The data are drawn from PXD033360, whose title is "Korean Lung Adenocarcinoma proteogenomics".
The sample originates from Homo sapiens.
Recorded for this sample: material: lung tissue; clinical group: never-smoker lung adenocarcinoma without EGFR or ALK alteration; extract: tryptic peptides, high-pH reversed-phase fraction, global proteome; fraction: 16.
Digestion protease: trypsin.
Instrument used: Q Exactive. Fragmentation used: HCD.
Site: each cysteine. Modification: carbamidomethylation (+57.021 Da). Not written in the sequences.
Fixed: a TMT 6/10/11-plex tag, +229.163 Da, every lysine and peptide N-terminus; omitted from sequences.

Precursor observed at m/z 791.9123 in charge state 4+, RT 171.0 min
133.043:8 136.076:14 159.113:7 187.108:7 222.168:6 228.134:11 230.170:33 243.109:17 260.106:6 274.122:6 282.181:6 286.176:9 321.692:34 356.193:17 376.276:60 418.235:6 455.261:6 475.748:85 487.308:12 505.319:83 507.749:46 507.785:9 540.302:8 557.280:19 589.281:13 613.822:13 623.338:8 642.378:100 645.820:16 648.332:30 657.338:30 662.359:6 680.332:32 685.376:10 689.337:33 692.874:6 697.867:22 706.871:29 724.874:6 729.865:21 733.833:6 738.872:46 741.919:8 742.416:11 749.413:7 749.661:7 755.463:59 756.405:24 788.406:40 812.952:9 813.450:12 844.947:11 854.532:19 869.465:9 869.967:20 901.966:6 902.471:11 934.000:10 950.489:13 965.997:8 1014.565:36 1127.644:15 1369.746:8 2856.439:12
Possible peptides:
1. RM(+15.99)P(+15.99)CAEDYLSVVLNQLCVLHEK (confidence 0.35)
Fragment ions:
133.043 8 imm C(cam)
136.076 14 imm Y
159.113 7 ?
187.108 7 ?
222.168 6 ?
228.134 11 ?
230.170 33 intact tag
243.109 17 ?
260.106 6 ?
274.122 6 ?
282.181 6 ?
286.176 9 internal SVV
321.692 34 y3++
356.193 17 internal LNQ
376.276 60 y1
418.235 6 ?
455.261 6 internal VLNQ
475.748 85 ?
487.308 12 y2-H2O
505.319 83 y2
507.749 46 ?
507.785 9 y6++
540.302 8 ?
557.280 19 ?
589.281 13 ?
613.822 13 ?
623.338 8 ?
642.378 100 y3
645.820 16 ?
648.332 30 ?
657.338 30 ?
662.359 6 ?
680.332 32 ?
685.376 10 y9++
689.337 33 ?
692.874 6 ?
697.867 22 ?
706.871 29 ?
724.874 6 ?
729.865 21 ?
733.833 6 b10-H2O++
738.872 46 ?
741.919 8 y10++
742.416 11 y10++ M+1
749.413 7 ?
749.661 7 ?
755.463 59 y4
756.405 24 ?
788.406 40 ?
812.952 9 ?
813.450 12 ?
844.947 11 ?
854.532 19 y5
869.465 9 ?
869.967 20 ?
901.966 6 ?
902.471 11 ?
934.000 10 ?
950.489 13 ?
965.997 8 ?
1014.565 36 y6
1127.644 15 y7
1369.746 8 y9
2856.439 12 ?